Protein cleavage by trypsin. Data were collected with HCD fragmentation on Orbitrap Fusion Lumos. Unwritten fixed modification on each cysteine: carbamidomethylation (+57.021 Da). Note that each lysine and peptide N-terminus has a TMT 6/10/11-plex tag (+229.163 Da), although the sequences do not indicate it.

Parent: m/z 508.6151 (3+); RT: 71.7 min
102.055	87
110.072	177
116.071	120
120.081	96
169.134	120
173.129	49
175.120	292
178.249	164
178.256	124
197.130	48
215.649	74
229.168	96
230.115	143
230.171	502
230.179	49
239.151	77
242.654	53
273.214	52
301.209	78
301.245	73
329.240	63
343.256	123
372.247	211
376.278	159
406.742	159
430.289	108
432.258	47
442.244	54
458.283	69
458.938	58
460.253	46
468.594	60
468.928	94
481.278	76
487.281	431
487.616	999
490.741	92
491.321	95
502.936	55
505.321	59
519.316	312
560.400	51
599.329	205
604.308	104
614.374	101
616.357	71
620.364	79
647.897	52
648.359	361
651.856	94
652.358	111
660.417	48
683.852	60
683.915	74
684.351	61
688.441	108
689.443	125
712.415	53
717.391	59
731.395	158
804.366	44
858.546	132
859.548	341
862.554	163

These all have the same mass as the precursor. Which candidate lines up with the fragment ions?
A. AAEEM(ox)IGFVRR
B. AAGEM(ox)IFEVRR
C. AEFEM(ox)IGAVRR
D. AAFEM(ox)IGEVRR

Option: D; peptide: AAFEM(ox)IGEVRR. The matched b and y ions number 5 for A, 5 for B, 4 for C and 8 for D.

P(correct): 99%
Peak assignments: 175.120 y1 +R; 430.289 y3 +VR; 215.649 y3++; 616.357 y5 +GE; 301.209 b1 +A; 372.247 b2 +A; 519.316 b3 +F; 648.359 b4 +E; 599.329 y5-NH3; 712.415 y6-NH3; 731.395 b5-CH4SO; 273.214 a1; 491.321 a3; 620.364 a4; 487.281 precursor-CH4SO+++; 502.936 precursor-NH3+++; 442.244 GEVR internal; 102.055 E immonium; 120.081 F immonium; 230.171 tag ion